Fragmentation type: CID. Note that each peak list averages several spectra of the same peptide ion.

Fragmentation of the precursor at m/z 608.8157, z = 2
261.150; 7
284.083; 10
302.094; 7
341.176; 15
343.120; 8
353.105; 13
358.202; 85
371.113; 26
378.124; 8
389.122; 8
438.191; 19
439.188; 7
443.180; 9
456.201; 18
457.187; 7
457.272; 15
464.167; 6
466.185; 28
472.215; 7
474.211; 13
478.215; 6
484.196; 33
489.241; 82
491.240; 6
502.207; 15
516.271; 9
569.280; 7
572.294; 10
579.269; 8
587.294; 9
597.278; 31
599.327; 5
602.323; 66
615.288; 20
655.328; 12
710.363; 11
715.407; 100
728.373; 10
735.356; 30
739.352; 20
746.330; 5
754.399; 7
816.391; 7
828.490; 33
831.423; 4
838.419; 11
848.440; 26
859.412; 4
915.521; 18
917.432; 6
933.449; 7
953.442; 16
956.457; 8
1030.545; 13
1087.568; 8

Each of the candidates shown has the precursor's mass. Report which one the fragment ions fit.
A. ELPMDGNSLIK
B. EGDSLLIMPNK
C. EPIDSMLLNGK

B
b and y ions matched in the spectrum: 1 for A, 16 for B and 1 for C.

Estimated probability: 99%
Assignments:
ion	m/z
y2	261.150
b3-H2O	284.083
b3	302.094
y3-NH3	341.176
y3	358.202
b4-H2O	371.113
b4	389.122
y4-NH3	472.215
a5	474.211
b5-H2O	484.196
y4	489.241
b5	502.207
a6	587.294
b6-H2O	597.278
y5	602.323
b6	615.288
b7-H2O	710.363
y6	715.407
b7	728.373
y7	828.490
a8	831.423
b8	859.412
y8	915.521
b9	956.457
y9	1030.545
y10	1087.568